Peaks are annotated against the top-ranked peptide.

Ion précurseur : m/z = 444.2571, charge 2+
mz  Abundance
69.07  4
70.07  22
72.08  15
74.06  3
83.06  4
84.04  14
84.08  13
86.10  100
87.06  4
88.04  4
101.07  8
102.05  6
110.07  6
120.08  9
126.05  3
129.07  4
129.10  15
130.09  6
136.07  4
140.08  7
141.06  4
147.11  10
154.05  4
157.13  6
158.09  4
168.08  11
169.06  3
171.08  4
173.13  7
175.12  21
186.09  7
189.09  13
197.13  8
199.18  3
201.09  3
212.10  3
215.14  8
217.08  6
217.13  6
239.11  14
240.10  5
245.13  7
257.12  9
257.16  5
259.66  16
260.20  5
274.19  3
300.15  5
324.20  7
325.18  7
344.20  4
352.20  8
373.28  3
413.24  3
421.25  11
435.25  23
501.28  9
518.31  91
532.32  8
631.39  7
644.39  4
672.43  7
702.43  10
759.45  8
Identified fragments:
175.12 → y1 +R
274.19 → y2 +V
421.25 → y3 +F
518.31 → y4 +P
259.66 → y4^2
631.39 → y5 +I
702.43 → y6 +A
759.45 → y7 +G
186.09 → b2 +QG
257.12 → b3 +A
257.16 → y2-NH3
501.28 → y4-NH3
168.08 → b2-H2O
169.06 → b2-NH3
239.11 → b3-H2O
240.10 → b3-NH3
352.20 → b4-H2O
101.07 → a1
158.09 → a2
435.25 → parent-H2O^2
129.07 → int. GA
217.13 → int. PF-CO
245.13 → int. PF
344.20 → int. PFV
70.07 → imm. P
72.08 → imm. V
84.04 → imm. Q-NH3
86.10 → imm. L/I
120.08 → imm. F
Candidate: QGAIPFVR (very high)
Modifications: none; Chemical formula: C41H66N12O10; Monoisotopic mass: 886.5025 Da; Precursor error: -3.2 ppm; Share of listed intensity explained: 69%; Bond coverage: 7 of 7; Protein's organism: Mytilus edulis; Measured neutral mass: 886.500 Da

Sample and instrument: Sample from Mytilus edulis. Conditions of this sample: material: digestive gland mitochondria; extract: phosphoprotein enrichment; treatment: normoxic control. Protein digestion was performed with trypsin. Data were collected on Q Exactive.